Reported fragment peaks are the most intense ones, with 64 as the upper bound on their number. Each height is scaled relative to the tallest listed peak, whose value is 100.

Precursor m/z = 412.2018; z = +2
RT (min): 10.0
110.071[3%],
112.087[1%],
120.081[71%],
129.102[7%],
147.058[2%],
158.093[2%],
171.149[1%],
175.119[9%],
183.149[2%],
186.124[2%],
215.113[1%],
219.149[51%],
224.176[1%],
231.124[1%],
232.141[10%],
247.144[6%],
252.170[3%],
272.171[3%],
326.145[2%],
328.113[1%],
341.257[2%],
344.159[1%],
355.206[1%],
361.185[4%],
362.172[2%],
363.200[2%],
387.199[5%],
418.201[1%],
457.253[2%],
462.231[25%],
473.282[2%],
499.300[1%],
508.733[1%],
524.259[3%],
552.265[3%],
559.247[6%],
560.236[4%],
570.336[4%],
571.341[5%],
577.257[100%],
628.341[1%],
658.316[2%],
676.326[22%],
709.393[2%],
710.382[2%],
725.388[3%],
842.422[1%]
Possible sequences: {"FVDTEGR": 0.99}
Error: +2.3 ppm
Intensity explained: 82%
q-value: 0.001
Source protein: 50S ribosomal protein L31 (Amuc_1430, B2UKX9)
Protein's organism: Akkermansia muciniphila
Measured neutral mass: 822.389 Da
Specificity: one end was not made by the enzyme
Order taken from the database: none
Fragment matches: 175.12 [y1], 232.14 [y2], 361.19 [y3], 462.23 [y4], 577.26 [y5], 676.33 [y6], 247.14 [b2], 362.17 [b3], 158.09 [y1-17], 215.11 [y2-17], 559.25 [y5-18], 560.24 [y5-17], 658.32 [y6-18], 344.16 [b3-18], 219.15 [a2], 112.09 [imm R-17], 120.08 [imm F]

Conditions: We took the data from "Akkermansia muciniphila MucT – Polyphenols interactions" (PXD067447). Organism: Akkermansia muciniphila ATCC BAA-835. Experimental condition: strain: MucT (ATCC BAA-835); material: cells; medium: basal medium; treatment: vehicle control; time: 21 h. For digestion, trypsin was used. Peptides were fragmented with HCD and the spectra were recorded on Orbitrap Exploris 480.